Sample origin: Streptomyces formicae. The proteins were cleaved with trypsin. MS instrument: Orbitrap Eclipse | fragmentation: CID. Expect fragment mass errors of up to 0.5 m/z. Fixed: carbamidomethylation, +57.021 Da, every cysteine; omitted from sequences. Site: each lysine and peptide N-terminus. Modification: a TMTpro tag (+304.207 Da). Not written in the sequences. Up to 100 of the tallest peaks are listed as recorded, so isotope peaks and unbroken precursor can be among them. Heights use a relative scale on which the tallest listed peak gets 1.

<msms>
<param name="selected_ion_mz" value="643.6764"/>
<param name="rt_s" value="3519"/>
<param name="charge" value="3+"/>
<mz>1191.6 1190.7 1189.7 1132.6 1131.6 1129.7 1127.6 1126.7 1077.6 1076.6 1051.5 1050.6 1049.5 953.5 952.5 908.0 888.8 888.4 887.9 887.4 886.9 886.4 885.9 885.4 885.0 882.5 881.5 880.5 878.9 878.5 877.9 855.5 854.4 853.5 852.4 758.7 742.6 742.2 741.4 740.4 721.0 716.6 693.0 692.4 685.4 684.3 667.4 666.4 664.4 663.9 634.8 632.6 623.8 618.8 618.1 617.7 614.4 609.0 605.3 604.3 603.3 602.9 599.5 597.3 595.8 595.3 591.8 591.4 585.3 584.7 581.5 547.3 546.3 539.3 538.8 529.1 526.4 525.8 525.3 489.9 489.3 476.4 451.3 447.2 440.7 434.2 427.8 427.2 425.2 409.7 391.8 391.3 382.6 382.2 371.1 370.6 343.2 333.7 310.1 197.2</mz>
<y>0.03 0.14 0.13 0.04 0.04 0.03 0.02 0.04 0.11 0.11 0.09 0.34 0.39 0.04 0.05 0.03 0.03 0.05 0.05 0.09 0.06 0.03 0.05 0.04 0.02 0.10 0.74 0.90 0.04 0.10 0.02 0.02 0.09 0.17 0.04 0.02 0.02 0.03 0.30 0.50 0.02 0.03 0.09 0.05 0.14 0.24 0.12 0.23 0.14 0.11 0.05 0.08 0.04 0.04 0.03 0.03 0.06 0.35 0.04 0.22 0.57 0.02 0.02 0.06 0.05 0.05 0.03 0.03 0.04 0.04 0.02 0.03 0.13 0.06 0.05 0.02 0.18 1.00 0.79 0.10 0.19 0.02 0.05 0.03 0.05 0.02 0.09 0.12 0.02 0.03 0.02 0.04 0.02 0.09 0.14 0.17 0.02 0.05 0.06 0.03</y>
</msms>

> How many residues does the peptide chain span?
The peptide is 15 residues long.

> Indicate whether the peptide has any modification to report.
Modifications to report: none.

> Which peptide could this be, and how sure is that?
EYSPVPVLHGGGQER
Assignment confidence: 99%

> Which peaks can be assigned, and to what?
370.6 is y7^2 | 427.2 is y8^2 | 489.3 is y4 | 525.3 is y10^2 | 538.8 is b7^2 | 546.3 is y5 | 547.3 is y5 isotope | 585.3 is y6-H2O | 597.3 is b2 | 603.3 is y6 | 604.3 is y6 isotope | 663.9 is b9^2 | 666.4 is b3-H2O | 667.4 is b3-H2O isotope | 684.3 is b3 | 685.4 is b3 isotope | 692.4 is b10^2 | 721.0 is b11^2 | 740.4 is y7 | 741.4 is y7 isotope | 853.5 is y8 | 854.4 is y8 isotope | 877.9 is b14^2 | 880.5 is b5 | 952.5 is y9 | 953.5 is y9 isotope | 1049.5 is y10 | 1076.6 is b7 | 1189.7 is b8

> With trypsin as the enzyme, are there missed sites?
Missed sites: 0.

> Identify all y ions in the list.
y4, y5, y6, y7, y8, y9 and y10.